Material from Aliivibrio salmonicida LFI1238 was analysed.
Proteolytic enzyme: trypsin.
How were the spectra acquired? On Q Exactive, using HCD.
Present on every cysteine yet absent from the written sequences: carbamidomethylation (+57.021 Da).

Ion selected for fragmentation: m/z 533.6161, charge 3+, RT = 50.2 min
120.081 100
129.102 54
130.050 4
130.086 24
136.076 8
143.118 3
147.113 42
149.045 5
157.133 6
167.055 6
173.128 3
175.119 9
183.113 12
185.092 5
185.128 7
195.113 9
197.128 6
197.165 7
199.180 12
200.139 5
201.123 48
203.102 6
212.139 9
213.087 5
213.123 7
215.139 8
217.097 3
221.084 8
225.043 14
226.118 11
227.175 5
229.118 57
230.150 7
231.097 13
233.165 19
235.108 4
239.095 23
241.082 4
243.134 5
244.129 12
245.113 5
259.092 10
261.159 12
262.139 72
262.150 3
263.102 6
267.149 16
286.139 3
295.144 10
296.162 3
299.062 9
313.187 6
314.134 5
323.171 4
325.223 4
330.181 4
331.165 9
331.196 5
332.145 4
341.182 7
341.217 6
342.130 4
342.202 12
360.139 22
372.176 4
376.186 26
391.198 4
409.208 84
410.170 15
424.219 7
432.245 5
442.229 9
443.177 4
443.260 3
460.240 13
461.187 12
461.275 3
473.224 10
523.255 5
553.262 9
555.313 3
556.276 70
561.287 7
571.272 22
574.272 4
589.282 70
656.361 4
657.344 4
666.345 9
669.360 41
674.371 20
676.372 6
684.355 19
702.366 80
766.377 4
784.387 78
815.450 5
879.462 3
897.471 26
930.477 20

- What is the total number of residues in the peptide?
  Length: 13 residues.

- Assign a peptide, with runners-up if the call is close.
  KTTEEILDLFFDK
Confidence in the match: very strong, 99%
Runners-up: nothing close

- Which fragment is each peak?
  y(1)+ (147.11) | y(2)+ (262.14) | y(3)+ (409.21) | y(4)+ (556.28) | y(5)+ (669.36) | y(6)+ (784.39) | y(7)+ (897.47) | b(2)+ (230.15) | b(3)+ (331.20) | b(4)+ (460.24) | b(5)+ (589.28) | b(5)++ (295.14) | b(6)+ (702.37) | b(7)+ (815.45) | b(8)+ (930.48) | y(1)-H2O+ (129.10) | y(1)-NH3+ (130.09) | y(2)-H2O+ (244.13) | y(2)-NH3+ (245.11) | y(3)-H2O+ (391.20) | y(6)-H2O+ (766.38) | y(7)-H2O+ (879.46) | b(2)-H2O+ (212.14) | b(2)-NH3+ (213.12) | b(3)-H2O+ (313.19) | b(4)-H2O+ (442.23) | b(5)-H2O+ (571.27) | b(5)-H2O++ (286.14) | b(6)-H2O+ (684.36) | a(4)+ (432.25) | a(5)+ (561.29) | a(6)+ (674.37) | internal TT-H2O (185.09) | internal IL-CO (199.18) | internal LD-CO (201.12) | internal TT (203.10) | internal TE-H2O (213.09) | internal EI-CO (215.14) | internal IL (227.18) | internal LD (229.12) | internal TE (231.10) | internal LF-CO (233.17) | internal FD-CO (235.11) | internal EE-H2O (241.08) | internal EI (243.13) | internal EE (259.09) | internal LF (261.16) | internal FD (263.10) | internal TTE-H2O (314.13) | internal TTE (332.15) | internal TEE-H2O (342.13) | internal ILD (342.20) | internal TEE (360.14) | internal EEI (372.18) | internal DLF (376.19) | internal FFD (410.17) | internal TTEE (461.19) | internal TEEI (473.22) | internal DLFF (523.26) | immonium F (120.08)

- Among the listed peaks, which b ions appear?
  b2, b3, b4, b5, b6, b7 and b8.

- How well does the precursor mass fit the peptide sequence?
  Theory gives m/z 533.6153; the error is then +1.6 ppm.

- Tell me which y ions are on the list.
  y1, y2, y3, y4, y5, y6 and y7.